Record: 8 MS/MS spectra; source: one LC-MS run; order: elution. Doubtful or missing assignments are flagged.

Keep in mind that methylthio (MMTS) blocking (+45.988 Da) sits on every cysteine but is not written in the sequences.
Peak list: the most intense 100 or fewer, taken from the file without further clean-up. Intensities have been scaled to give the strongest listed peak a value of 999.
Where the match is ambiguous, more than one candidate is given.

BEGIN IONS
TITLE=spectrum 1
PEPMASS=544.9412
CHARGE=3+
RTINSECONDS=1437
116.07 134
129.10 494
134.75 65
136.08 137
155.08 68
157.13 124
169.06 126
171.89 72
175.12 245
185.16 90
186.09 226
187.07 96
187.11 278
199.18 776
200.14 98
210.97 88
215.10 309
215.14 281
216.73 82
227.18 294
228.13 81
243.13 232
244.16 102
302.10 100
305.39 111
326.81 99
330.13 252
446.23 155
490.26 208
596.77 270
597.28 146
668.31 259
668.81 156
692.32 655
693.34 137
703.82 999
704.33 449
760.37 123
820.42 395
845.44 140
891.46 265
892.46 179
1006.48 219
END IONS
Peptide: LLAE[Methyl]DADAKSDEVSR - 85%
Share of listed intensity explained: 71%
Ions assigned:
- y1, 175.12
- internal DA, 187.07
- internal VS, 187.11
- a2, 199.18
- internal AK, 200.14
- internal AE[Methyl], 215.10
- b2, 227.18
- internal DAD, 302.10
- internal AE[Methyl]D, 330.13
- y8^2, 446.23
- y4, 490.26
- y11^2, 596.77
- y11^2 13C, 597.28
- y12^2, 668.31
- y12^2 13C, 668.81
- y6, 692.32
- y13^2, 703.82
- y13^2 13C, 704.33
- y14^2, 760.37
- y7, 820.42
- y8, 891.46
- y8 13C, 892.46
- y9, 1006.48

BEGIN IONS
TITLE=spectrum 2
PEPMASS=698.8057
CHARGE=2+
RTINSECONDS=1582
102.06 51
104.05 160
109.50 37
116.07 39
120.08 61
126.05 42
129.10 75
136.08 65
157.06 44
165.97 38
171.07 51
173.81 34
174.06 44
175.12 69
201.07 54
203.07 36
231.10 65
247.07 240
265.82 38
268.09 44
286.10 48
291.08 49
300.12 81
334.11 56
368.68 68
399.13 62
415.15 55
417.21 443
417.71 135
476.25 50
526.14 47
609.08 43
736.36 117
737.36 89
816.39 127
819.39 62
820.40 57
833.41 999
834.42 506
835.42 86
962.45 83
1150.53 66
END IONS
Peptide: MDSTEPPYSE[Methyl]AR - 85%
Share of listed intensity explained: 76%
Ions assigned:
- Imm-E, 102.06
- Imm-M, 104.05
- Imm-Y, 136.08
- y1, 175.12
- internal DS, 203.07
- internal TE, 231.10
- b2, 247.07
- b3, 334.11
- y6^2, 368.68
- y7^2, 417.21
- y7^2 13C, 417.71
- y4, 476.25
- y6, 736.36
- y6 13C, 737.36
- y7-NH3, 816.39
- y7, 833.41
- y7 13C, 834.42
- y7 13C2, 835.42
- y8, 962.45
- y10, 1150.53

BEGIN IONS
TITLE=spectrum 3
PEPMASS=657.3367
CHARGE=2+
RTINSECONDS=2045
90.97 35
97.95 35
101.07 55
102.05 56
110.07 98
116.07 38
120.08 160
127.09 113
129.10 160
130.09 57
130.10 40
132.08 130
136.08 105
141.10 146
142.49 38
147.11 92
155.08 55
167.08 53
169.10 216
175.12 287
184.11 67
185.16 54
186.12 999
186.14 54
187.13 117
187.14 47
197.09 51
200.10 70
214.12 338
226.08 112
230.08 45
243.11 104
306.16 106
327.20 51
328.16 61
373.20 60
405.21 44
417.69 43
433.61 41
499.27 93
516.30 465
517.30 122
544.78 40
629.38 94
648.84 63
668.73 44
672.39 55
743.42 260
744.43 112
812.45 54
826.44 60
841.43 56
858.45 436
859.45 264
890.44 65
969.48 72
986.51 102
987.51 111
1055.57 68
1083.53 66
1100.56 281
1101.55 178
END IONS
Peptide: NVNQN[Deamidated]NLPIMR - 98%
Share of listed intensity explained: 62%
Ions assigned:
- Imm-Q, 101.07
- y1, 175.12
- a2, 186.12
- a2 13C, 187.13
- b2-NH3, 197.09
- b2, 214.12
- internal N[Deamidated]N, 230.08
- internal NQ, 243.11
- y2, 306.16
- b3, 328.16
- y4-NH3, 499.27
- y4, 516.30
- y4 13C, 517.30
- y5, 629.38
- y6, 743.42
- y6 13C, 744.43
- y7-NH3, 841.43
- y7, 858.45
- y7 13C, 859.45
- y8-NH3, 969.48
- y8, 986.51
- y8 13C, 987.51
- y9-NH3, 1083.53
- y9, 1100.56

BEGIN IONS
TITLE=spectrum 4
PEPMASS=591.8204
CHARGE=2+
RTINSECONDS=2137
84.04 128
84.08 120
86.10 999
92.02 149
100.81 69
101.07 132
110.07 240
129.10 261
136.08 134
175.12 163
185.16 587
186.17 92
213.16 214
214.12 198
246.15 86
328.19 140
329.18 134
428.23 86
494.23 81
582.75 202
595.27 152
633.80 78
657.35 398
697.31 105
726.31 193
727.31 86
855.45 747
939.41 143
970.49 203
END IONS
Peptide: LVDPTPE[Methyl]IER - 20%; else LVDPTPEIE[Methyl]R - 20%
The site of the modification is ambiguous.
Ions assigned for the leading candidate:
- Imm-E-H2O, 84.04
- Imm-L/I, 86.10
- y1, 175.12
- a2, 185.16
- a2 13C, 186.17
- b2, 213.16
- b3, 328.19
- y5^2, 329.18
- y7^2, 428.23
- y5, 657.35
- y7, 855.45
- y8, 970.49

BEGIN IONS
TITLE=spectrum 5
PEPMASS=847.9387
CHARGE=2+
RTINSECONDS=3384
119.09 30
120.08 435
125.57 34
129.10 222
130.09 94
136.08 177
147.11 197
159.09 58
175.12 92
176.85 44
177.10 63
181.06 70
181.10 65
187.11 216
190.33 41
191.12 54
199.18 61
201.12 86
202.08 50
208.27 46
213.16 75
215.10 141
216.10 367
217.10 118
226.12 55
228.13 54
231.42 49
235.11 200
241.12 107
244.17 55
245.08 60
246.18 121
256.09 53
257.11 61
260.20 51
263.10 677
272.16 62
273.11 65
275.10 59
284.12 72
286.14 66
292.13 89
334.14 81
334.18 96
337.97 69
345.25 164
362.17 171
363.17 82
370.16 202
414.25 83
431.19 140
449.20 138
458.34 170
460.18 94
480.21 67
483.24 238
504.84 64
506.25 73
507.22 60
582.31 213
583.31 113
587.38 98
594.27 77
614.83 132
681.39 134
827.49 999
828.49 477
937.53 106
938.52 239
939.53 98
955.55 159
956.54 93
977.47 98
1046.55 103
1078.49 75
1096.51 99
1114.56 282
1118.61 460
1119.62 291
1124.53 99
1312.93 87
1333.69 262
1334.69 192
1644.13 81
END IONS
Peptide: FDVSQYQPE[Methyl]EIVVK - 85%
Share of listed intensity explained: 74%
Ions assigned:
- Imm-F, 120.08
- y1-H2O, 129.10
- y1-NH3, 130.09
- Imm-Y, 136.08
- y1, 147.11
- internal VS, 187.11
- internal IV, 213.16
- internal DV, 215.10
- internal SQ, 216.10
- internal QP, 226.12
- a2, 235.11
- internal PE[Methyl], 241.12
- y2, 246.18
- b2, 263.10
- internal E[Methyl]E, 273.11
- internal QY, 292.13
- a3, 334.18
- y3, 345.25
- b3, 362.17
- b3 13C, 363.17
- internal PE[Methyl]E, 370.16
- b4-H2O, 431.19
- b4, 449.20
- y4, 458.34
- internal PE[Methyl]EI, 483.24
- internal SQYQ, 507.22
- internal PE[Methyl]EIV, 582.31
- internal PE[Methyl]EIV 13C, 583.31
- y5, 587.38
- y10-H2O^2, 614.83
- internal PE[Methyl]EIVV, 681.39
- y7, 827.49
- y7 13C, 828.49
- y8-H2O, 937.53
- y8-NH3, 938.52
- y8-NH3 13C, 939.53
- y8, 955.55
- y8 13C, 956.54
- y9, 1118.61
- y9 13C, 1119.62
- y11, 1333.69
- y11 13C, 1334.69

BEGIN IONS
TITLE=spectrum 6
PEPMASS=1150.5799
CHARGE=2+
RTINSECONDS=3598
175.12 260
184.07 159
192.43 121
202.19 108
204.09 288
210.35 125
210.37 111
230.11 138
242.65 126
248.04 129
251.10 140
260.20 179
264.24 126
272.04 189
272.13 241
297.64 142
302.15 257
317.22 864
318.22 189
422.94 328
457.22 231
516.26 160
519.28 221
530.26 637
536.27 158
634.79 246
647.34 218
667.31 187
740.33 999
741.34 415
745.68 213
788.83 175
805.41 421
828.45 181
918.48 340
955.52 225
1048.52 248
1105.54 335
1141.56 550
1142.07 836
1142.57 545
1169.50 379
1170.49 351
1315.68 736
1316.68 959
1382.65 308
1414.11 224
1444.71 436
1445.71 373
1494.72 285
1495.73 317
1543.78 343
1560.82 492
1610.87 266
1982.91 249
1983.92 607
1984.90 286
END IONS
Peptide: RDGQPADWQDVILSAGASDGIK isolated at M+1 - 90%
Share of listed intensity explained: 45%
Ions assigned:
- y2, 260.20
- b2, 272.13
- y3, 317.22
- y3 13C, 318.22
- b4, 457.22
- y5, 519.28
- b11^2, 634.79
- y7, 647.34
- b7, 740.33
- y9, 805.41
- y10, 918.48
- precursor-NH3^2, 1141.56
- precursor-NH3^2 13C, 1142.07
- precursor-NH3^2 13C2, 1142.57
- b10, 1169.50
- b13, 1494.72
- b13 13C, 1495.73
- b19, 1982.91
- b19 13C, 1983.92
- b19 13C2, 1984.90

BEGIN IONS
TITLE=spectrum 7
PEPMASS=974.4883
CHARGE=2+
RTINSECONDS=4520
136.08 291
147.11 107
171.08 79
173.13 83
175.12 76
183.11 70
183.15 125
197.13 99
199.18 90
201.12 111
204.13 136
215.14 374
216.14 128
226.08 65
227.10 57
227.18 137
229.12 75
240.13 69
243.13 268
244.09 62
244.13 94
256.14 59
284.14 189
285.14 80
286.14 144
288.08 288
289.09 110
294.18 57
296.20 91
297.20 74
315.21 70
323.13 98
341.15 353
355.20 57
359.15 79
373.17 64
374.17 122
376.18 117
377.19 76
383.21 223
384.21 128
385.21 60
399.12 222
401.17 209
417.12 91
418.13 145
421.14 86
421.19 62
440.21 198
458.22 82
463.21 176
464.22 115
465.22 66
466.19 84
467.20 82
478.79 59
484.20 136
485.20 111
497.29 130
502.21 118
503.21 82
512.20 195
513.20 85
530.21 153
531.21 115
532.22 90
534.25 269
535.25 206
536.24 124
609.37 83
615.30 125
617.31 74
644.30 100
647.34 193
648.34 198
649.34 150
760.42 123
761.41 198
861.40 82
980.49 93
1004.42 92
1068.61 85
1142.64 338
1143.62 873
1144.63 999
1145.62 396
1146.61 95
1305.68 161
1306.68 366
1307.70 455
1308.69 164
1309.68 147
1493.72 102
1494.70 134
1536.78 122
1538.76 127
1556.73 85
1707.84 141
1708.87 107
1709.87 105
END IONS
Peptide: IEN[Deamidated]GDIYPWVILASGDGK - 90%
Share of listed intensity explained: 30%
Ions assigned:
- Imm-Y, 136.08
- y1, 147.11
- y2, 204.13
- a2, 215.14
- a2 13C, 216.14
- b2, 243.13
- b2 13C, 244.13
- internal GDI, 286.14
- internal N[Deamidated]GD, 288.08
- internal N[Deamidated]GD 13C, 289.09
- y4-NH3, 359.15
- y4, 376.18
- internal PWV, 383.21
- internal PWV 13C, 384.21
- internal N[Deamidated]GDI, 401.17
- internal EN[Deamidated]GD, 417.12
- y5, 463.21
- y5 13C, 464.22
- a5, 502.21
- a5 13C, 503.21
- b5-H2O, 512.20
- b5-H2O 13C, 513.20
- b5, 530.21
- y6, 534.25
- internal PWVIL, 609.37
- y7, 647.34
- y8, 760.42
- y12, 1305.68

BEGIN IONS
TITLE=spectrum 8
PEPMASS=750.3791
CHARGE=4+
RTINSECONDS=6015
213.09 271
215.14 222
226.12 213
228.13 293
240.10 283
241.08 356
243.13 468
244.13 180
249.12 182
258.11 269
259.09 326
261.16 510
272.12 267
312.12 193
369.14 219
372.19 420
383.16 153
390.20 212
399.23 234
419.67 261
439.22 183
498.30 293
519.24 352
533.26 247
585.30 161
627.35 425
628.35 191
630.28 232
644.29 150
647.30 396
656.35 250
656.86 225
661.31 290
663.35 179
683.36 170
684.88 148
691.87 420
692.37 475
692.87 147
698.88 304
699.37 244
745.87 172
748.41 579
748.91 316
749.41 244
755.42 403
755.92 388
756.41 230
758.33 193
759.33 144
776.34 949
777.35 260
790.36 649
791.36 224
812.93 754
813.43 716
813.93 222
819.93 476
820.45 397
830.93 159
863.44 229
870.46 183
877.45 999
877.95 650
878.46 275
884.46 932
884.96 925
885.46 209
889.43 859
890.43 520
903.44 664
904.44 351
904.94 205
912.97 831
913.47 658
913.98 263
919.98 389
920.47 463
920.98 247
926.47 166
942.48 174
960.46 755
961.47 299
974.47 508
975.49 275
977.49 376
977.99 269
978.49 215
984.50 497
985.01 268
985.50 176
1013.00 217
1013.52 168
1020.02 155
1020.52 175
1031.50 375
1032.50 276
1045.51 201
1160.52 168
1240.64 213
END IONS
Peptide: RLEVEKDELQAALEE[Methyl]AEAALEQEENK - 35%; else RLEVEKDELQAALEEAE[Methyl]AALEQEENK - 30%; else RLEVEKDELQAALE[Methyl]EAEAALEQEENK - 20%
The site of the modification is ambiguous.
Ions assigned for the leading candidate:
- internal LE-CO, 215.14
- internal EQ-H2O, 240.10
- internal EE-H2O, 241.08
- internal LE, 243.13
- y2-NH3, 244.13
- internal EQ, 258.11
- internal EE, 259.09
- y2, 261.16
- internal AEA, 272.12
- y3-H2O, 372.19
- y3, 390.20
- b3, 399.23
- b4, 498.30
- y4, 519.24
- b5, 627.35
- b5 13C, 628.35
- y5-NH3, 630.28
- y5, 647.30
- b11^2, 656.35
- b11^2 13C, 656.86
- b12-NH3^2, 683.36
- b12^2, 691.87
- b12^2 13C, 692.37
- b12^2 13C2, 692.87
- precursor-H2O^4, 745.87
- b13^2, 748.41
- b13^2 13C, 748.91
- b13^2 13C2, 749.41
- y6-H2O, 758.33
- y6, 776.34
- b14^2, 812.93
- b14^2 13C, 813.43
- b14^2 13C2, 813.93
- b7, 870.46
- b15^2, 884.46
- b15^2 13C, 884.96
- b15^2 13C2, 885.46
- y7, 889.43
- y7 13C, 890.43
- b16^2, 919.98
- b16^2 13C, 920.47
- b16^2 13C2, 920.98
- y8, 960.46
- y8 13C, 961.47
- b17^2, 984.50
- b17^2 13C, 985.01
- b18^2, 1020.02
- b18^2 13C, 1020.52
- y9, 1031.50
- y9 13C, 1032.50

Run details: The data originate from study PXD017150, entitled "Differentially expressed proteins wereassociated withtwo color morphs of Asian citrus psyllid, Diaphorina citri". Taxon: Diaphorina citri. The study compares protein profiles of blue and non-blue (gray and yellow) color morphs of the Asian citrus psyllid, which differ in flight capacity and in how efficiently they transmit the Huanglongbing-associated bacterium. It also asks how infection with that bacterium changes the abundance of immunity-related proteins in each morph. Whole psyllids cryoground, TCA/acetone precipitation, urea/TEAB resuspension, DTT reduction, MMTS alkylation, trypsin digestion, MCX SPE cleanup; LC-MS/MS on a Q Exactive. The peptides result from digestion with trypsin. Measurements were performed with Q Exactive as the instrument.